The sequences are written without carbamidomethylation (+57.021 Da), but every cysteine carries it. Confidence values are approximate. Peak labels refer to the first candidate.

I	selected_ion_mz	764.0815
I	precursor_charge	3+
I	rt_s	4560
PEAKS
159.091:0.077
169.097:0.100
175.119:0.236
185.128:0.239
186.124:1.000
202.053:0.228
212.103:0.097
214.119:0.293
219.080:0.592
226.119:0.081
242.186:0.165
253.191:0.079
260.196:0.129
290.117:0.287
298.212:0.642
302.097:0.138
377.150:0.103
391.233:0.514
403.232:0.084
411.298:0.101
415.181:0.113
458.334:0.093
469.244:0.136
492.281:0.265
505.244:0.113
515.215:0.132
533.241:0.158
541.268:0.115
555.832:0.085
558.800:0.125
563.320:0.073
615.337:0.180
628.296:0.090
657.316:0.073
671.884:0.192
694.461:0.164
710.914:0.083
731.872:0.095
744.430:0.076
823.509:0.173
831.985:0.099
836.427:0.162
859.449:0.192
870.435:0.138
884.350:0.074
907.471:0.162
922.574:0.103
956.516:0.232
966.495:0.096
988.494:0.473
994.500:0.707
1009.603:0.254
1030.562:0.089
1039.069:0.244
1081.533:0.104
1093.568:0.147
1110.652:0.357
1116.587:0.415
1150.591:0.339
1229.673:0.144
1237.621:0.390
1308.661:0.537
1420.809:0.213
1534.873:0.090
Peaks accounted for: 186.124: a2 | 1110.652: y10 | 214.119: b2 | 1009.603: y9 | 1039.069: y19++ | 1420.809: y13 | 823.509: y7 | 242.186: y2-H2O | 694.461: y6 | 302.097: internal DDA | 870.435: b8 | 515.215: b5 | 260.196: y2 | 541.268: b10++ | 415.181: internal DDAL | 1081.533: b10 | 922.574: y8 | 831.985: y15++ | 966.495: b18++ | 458.334: y4 | 628.296: b6 | 1534.873: y14 | 1030.562: y19-NH3++ | 555.832: y10++ | 710.914: y13++
Interpretation: NVDDALKNPNVTSVEHVVVLK
Match confidence: 0.99
Modified residues: none
Formula: C100H168N28O33
Mass error: -4.4 ppm
Protein match: Acetyl-coenzyme A synthetase (acs, Q8X5T5)
Taxon: Escherichia coli
Likely interfering peptide: ALLLKEDEIVIDR, 2+, precursor 763.94. Ions: 175.119: y1 | 185.128: b2 | 298.212: b3 | 403.232: y3 | 411.298: b4 | 744.430: y6 | 859.449: y7 | 988.494: y8 | 1116.587: y9 | 1229.673: y10

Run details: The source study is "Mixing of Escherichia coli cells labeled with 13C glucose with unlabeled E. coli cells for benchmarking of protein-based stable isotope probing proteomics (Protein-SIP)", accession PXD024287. The biological source of the sample is Escherichia coli. Sample details: strain: K-12; material: cell pellet; medium: M9 minimal medium with glucose. Proteins were subjected to digestion with trypsin. Instrument: Q Exactive Plus, HCD.